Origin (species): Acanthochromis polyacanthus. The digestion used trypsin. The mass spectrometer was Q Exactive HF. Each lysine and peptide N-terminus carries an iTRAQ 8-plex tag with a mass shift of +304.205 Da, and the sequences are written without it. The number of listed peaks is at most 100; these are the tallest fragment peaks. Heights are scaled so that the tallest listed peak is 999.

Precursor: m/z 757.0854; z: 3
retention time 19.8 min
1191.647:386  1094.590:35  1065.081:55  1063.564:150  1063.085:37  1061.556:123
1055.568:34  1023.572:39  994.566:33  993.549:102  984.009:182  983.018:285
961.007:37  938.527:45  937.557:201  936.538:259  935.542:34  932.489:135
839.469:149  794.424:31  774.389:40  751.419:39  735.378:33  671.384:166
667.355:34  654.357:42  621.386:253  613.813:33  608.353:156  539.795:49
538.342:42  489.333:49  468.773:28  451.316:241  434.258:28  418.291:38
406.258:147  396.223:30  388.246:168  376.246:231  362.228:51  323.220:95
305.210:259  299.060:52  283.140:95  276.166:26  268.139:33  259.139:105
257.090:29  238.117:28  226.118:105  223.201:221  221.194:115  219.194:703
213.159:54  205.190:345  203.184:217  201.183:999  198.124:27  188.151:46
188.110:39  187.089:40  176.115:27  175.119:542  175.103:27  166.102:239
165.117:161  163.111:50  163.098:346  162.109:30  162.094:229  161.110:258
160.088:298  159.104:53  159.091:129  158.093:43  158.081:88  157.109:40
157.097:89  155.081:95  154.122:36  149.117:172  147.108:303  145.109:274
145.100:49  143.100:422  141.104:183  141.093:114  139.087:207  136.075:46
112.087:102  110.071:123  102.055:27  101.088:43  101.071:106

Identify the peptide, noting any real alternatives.
TTTWQRPTGPPAPQGLTR - 0.99

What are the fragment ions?
immonium Q at 101.071 | immonium R-NH3 at 112.087 | y1-H2O at 157.109 | y1-NH3 at 158.093 | immonium W at 159.091 | y1 at 175.119 | y2-NH3 at 259.139 | y2 at 276.166 | internal-PQG at 283.140 | whole tag at 305.210 | internal-PQGL at 396.223 | b1 at 406.258 | y9 2+ at 468.773 | b6 2+ at 539.795 | b3 at 608.353 | y6-NH3 at 654.357 | b9 2+ at 667.355 | y6 at 671.384 | precursor-NH3 3+ at 751.419 | b4 at 794.424 | y8 at 839.469 | y17 2+ at 932.489 | y9 at 936.538 | y10 at 993.549 | b6-NH3 at 1061.556 | y11 at 1094.590 | y12 at 1191.647

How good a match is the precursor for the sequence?
Theoretical m/z = 757.0833, thus error = +2.7 ppm.

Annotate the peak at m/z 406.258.
At m/z 406.258: b1, corresponding to the first residue (T), charge 1+.

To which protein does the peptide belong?
HECT-type E3 ubiquitin transferase (A0A3Q1F3N3), residues 789 to 806; number of other genes with the same peptide: 1.